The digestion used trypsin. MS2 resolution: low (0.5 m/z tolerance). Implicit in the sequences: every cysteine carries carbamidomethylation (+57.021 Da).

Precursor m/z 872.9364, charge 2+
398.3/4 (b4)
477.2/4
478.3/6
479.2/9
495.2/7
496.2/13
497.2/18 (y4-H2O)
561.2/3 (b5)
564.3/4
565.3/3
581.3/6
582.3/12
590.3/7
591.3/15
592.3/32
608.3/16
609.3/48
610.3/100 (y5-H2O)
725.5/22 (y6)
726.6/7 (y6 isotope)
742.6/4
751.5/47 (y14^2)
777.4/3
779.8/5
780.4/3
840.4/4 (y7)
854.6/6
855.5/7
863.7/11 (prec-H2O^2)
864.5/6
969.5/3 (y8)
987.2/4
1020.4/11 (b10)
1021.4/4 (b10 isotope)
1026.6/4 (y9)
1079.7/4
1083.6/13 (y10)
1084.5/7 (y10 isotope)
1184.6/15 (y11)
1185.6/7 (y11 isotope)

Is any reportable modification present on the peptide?
Negative.

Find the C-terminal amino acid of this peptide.
Arginine [R].

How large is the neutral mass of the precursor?
1743.858 Da; that is (m/z − 1.00728) times 2.

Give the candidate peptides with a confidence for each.
WGPGYTGGEDPLNLLR
Posterior probability: 0.99

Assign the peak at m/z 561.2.
m/z 561.2 = b5; the first 5 residues (WGPGY), charge 1+.

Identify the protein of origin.
Diacylglycerol kinase (A0A8W8NPS5), residues 700 to 715 (other genes whose proteins hold it: 1).